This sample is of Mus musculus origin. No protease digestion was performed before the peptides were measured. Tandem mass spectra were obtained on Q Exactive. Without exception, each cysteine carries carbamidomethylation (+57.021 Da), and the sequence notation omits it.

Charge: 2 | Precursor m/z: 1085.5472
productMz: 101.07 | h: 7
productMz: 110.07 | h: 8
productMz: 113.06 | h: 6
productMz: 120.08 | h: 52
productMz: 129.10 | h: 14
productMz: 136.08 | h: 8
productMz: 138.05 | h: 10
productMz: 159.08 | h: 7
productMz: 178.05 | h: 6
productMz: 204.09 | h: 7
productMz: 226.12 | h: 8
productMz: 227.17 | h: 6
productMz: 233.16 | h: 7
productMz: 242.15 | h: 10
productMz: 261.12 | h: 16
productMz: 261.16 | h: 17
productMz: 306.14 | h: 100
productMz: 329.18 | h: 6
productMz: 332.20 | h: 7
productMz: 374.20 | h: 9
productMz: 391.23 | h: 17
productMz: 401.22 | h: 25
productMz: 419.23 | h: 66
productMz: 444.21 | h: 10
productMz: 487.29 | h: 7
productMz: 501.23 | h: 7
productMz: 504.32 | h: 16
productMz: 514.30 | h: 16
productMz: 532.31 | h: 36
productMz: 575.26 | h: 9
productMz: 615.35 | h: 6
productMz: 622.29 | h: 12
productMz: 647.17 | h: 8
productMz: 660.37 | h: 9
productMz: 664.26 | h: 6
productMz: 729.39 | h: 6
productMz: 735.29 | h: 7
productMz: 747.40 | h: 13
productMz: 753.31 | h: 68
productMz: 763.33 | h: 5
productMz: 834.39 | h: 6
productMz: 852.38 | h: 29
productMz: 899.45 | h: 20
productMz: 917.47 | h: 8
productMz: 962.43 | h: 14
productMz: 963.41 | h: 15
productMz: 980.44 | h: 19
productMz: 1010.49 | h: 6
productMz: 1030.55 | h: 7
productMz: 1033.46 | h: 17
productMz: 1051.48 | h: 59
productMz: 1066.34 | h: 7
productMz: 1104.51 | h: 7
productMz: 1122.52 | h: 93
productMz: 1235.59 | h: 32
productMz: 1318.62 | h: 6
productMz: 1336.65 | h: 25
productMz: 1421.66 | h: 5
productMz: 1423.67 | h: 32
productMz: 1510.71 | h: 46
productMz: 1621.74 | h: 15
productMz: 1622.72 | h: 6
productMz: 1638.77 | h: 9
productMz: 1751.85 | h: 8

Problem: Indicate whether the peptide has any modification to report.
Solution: No, none to report.

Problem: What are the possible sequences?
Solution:
  SAFLLQSSTIAAQVHDGPQEA	confident

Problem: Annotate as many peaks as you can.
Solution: imm. Q 101.07; imm. H 110.07; imm. F 120.08; b(2) 159.08; PQ internal 226.12; LL internal 227.17; FL-CO internal 233.16; LQ internal 242.15; FL internal 261.16; b(3) 306.14; LQS internal 329.18; AFL internal 332.20; a(4) 391.23; b(4)-H2O 401.22; b(4) 419.23; y(4) 444.21; y(5) 501.23; a(5) 504.32; b(5)-H2O 514.30; b(5) 532.31; b(6) 660.37; b(7)-H2O 729.39; b(7) 747.40; y(7) 753.31; y(8) 852.38; b(9)-H2O 917.47; y(9)-H2O 962.43; y(9)-NH3 963.41; y(9) 980.44; b(10)-H2O 1030.55; y(10)-H2O 1033.46; y(10) 1051.48; y(11)-H2O 1104.51; y(11) 1122.52; y(12) 1235.59; y(13) 1336.65; y(14) 1423.67; y(15) 1510.71; y(16)-NH3 1621.74; y(16) 1638.77; y(17) 1751.85

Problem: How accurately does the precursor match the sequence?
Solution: The calculated m/z equals 1085.5424; accordingly, the error equals +4.4 ppm.

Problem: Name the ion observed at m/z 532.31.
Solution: The peak at m/z 532.31 belongs to b(5), i.e. the first 5 residues (SAFLL), charge 1+.

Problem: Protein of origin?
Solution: Polymeric immunoglobulin receptor (Pigr, O70570), residues 751 to 771.

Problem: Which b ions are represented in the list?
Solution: b2, b3, b4, b5, b6 and b7.